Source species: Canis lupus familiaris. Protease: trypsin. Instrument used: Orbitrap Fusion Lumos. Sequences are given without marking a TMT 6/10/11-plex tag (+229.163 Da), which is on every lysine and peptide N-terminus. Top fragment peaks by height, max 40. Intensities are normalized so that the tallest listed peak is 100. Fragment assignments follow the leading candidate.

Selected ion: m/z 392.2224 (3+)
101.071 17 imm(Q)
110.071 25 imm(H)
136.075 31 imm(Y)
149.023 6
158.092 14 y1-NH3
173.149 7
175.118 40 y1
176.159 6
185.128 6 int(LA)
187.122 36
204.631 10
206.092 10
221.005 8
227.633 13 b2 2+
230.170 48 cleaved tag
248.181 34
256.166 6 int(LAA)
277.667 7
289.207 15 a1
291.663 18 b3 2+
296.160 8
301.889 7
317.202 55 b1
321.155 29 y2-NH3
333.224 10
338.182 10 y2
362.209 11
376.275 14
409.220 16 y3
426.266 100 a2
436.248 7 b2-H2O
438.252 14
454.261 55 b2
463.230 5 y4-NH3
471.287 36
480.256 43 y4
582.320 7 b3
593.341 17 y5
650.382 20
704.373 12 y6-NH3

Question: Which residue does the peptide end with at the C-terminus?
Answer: R, arginine.

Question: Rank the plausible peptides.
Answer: SHQLAAYR 0.99

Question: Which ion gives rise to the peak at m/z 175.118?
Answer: m/z: 175.118 | Ion: y1 | Description: the last residue (R), charge 1+

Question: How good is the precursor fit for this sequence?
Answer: Theoretical m/z = 392.2225, thus error = -0.3 ppm.